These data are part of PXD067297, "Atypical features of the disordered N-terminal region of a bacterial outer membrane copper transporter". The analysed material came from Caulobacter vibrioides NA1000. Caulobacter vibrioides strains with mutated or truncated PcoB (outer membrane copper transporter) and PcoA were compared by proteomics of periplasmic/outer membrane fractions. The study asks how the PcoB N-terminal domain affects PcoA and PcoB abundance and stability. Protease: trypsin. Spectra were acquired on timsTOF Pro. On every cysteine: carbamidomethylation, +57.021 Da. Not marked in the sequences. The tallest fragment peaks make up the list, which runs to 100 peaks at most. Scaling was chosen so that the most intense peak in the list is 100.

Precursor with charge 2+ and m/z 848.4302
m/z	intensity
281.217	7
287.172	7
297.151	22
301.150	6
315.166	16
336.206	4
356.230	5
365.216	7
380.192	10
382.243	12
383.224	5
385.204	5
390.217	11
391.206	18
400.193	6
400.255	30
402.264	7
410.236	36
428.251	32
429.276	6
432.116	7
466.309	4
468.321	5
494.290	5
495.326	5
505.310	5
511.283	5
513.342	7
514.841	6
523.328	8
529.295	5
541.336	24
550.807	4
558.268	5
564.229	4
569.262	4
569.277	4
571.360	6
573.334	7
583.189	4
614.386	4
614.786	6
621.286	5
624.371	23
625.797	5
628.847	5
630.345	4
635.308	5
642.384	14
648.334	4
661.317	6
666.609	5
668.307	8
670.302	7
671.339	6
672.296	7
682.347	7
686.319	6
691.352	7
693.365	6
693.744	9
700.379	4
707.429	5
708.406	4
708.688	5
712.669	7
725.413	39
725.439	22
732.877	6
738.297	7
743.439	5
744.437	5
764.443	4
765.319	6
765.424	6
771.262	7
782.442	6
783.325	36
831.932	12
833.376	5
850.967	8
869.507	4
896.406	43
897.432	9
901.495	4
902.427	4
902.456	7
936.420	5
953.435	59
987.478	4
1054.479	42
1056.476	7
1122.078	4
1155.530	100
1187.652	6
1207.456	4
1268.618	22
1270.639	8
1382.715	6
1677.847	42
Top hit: GGTVLLTTGLDYDTNR, probability 0.99
Elemental formula: C72H118N20O27
Bonds covered: 9 of 15
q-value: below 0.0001
Organism: Caulobacter vibrioides
What each peak is:
a4: 287.172
b4-H2O: 297.151
b4: 315.166
y3: 390.217
a5: 400.255
b5-H2O: 410.236
b5: 428.251
a6: 513.342
b6-H2O: 523.328
b6: 541.336
y10-H2O 2+: 569.262
a7: 614.386
b7-H2O: 624.371
y11-H2O 2+: 625.797
b7: 642.384
y5: 668.307
y12-H2O 2+: 682.347
y12 2+: 691.352
b8-H2O: 725.413
b8: 743.439
y6-H2O: 765.319
b9-H2O: 782.442
y6: 783.325
y7: 896.406
y8-NH3: 936.420
y8: 953.435
y9: 1054.479
y10: 1155.530
y11: 1268.618